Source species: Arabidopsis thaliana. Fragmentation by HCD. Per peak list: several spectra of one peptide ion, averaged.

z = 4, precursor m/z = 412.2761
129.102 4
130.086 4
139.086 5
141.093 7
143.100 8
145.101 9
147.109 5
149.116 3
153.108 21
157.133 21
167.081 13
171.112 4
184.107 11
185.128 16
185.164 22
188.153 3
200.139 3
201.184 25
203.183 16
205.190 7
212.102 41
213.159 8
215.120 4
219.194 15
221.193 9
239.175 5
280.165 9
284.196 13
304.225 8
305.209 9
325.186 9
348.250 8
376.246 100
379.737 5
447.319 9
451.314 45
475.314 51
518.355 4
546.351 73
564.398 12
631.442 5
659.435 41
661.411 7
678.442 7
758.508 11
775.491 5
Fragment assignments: y1 at 451.314 | y2 at 564.398 | y3 at 678.442 | y4 at 775.491 | b1 at 376.246 | b2 at 475.314 | b3 at 546.351 | b4 at 659.435 | b5 at 758.508 | y3-NH3 at 661.411 | y4-NH3++ at 379.737 | a1 at 348.250 | a2 at 447.319 | a3 at 518.355 | a4 at 631.442 | int AL-CO at 157.133 | int VA at 171.112 | int PN-CO at 184.107 | int AL at 185.128 | int LV-CO at 185.164 | int PN at 212.102 | int LV at 213.159 | int VAL at 284.196 | int LPN at 325.186 | intact tag at 305.209
Top candidate: (+304.21)-AVALVLPNLK(+304.21)
Confidence: confident
PTMs: an iTRAQ 8-plex tag on the N-terminus and an iTRAQ 8-plex tag on K10 | Bonds covered: 9 of 9 | Residues the ladder does not order: none